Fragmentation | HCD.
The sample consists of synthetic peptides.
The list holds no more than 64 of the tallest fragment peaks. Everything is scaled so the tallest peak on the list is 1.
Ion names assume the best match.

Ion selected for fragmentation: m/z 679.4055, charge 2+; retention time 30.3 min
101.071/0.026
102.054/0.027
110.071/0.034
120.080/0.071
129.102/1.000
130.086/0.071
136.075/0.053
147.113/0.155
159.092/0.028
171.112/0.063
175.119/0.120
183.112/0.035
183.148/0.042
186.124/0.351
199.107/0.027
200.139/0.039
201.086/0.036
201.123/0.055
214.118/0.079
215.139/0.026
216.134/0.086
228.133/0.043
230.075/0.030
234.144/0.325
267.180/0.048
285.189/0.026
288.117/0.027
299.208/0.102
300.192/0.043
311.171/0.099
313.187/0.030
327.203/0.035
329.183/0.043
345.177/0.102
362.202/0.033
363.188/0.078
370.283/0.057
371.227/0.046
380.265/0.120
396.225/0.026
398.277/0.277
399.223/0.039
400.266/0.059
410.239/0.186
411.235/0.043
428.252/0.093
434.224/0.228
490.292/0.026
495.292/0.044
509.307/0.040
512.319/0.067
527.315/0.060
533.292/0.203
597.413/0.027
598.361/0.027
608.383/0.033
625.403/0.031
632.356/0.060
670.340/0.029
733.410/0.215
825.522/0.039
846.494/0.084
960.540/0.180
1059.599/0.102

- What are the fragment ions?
  imm(E) 102.054
y1-H2O+ 129.102
y1-NH3+ 130.086
y1+ 147.113
b2+ 171.112
int TV-H2O 183.112
int GK 186.124
int NI-CO 200.139
int AE 201.086
int TV 201.123
int VN 214.118
int IT 215.139
y2-H2O+ 216.134
int NI 228.133
y2+ 234.144
int AES 288.117
b3+ 299.208
int TVV 300.192
int NIT-H2O 311.171
int VNI 327.203
int NIT 329.183
y3-H2O+ 345.177
y3+ 363.188
a4+ 370.283
int TVVA 371.227
b4-H2O+ 380.265
b4+ 398.277
int VVAE 399.223
int VNIT 428.252
y4+ 434.224
b5-NH3+ 495.292
b5+ 512.319
y5+ 533.292
b6+ 625.403
y6+ 632.356
y7+ 733.410
b8+ 825.522
y8+ 846.494
y9+ 960.540
y10+ 1059.599

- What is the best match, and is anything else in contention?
  LGKVNITVVAESK [99%]